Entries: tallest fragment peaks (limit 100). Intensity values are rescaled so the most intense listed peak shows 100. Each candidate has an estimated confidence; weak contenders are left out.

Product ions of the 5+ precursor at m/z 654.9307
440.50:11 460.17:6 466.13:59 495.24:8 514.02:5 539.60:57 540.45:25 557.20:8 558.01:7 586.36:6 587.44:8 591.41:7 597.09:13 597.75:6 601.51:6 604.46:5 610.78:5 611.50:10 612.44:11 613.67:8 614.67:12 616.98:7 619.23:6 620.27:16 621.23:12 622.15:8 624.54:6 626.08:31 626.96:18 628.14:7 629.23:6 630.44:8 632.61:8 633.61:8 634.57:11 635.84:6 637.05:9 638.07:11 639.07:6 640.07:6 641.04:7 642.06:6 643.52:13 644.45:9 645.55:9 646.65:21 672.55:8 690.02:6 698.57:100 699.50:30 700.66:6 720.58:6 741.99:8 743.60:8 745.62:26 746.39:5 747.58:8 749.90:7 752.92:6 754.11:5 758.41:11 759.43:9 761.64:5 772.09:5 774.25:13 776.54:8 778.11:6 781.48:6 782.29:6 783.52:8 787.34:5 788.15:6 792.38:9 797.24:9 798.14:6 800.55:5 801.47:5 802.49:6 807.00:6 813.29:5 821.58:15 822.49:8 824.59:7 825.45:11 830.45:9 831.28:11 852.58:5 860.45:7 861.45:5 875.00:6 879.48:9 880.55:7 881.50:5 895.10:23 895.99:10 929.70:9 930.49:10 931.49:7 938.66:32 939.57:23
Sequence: YEIEHC(+57.02)LANKVGLNFSPGQSFPASQAHLR, fairly confident
Mods: carbamidomethylation on C6
Elemental formula: C145H220N42O43S
Precursor mass error: +4.0 ppm
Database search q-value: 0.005
Source protein: Alpha-2-macroglobulin (A2M, Q7SIH1)
Protein's organism: Bos taurus
Measured neutral mass: 3269.617 Da
Order not fixed by the main ion series: Y1-N14, P17-F21, P22-R29
Peak labels:
| m/z | ion |
|---|---|
| 879.48 | y8+ |
| 698.57 | y13++ |
| 741.99 | y14++ |
| 821.58 | b14++ |
| 895.10 | b15++ |
| 938.66 | b16++ |
| 626.08 | b16+++ |

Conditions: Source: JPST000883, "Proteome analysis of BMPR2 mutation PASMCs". organism=Mus musculus. Sample conditions: material: pulmonary artery smooth muscle cells; genotype: BMPR2 mutant, PERK conditional knockout; treatment: hypoxia. Proteins were digested with trypsin. Which instrument? Orbitrap Fusion ETD. Low-resolution MS/MS; allow 0.5 m/z on fragment masses.